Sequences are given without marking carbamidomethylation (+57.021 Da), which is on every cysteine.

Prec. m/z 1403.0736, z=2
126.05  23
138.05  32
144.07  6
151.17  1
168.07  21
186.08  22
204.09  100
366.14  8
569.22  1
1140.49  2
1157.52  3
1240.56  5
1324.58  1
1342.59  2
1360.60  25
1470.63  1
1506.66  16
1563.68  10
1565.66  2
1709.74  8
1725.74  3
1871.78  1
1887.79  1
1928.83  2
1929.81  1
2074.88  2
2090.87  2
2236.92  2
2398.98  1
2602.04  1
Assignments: -
Ranked matches: unknown
Measured neutral mass: 2804.133 Da

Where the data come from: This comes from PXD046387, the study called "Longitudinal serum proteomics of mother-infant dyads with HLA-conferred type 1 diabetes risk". Sample: Homo sapiens. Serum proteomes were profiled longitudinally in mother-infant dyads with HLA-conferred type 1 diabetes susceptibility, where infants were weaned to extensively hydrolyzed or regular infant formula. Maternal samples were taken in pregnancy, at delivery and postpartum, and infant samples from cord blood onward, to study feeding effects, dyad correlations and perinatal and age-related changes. Proteins were proteolysed with trypsin. Which instrument and fragmentation? Q Exactive HF and HCD.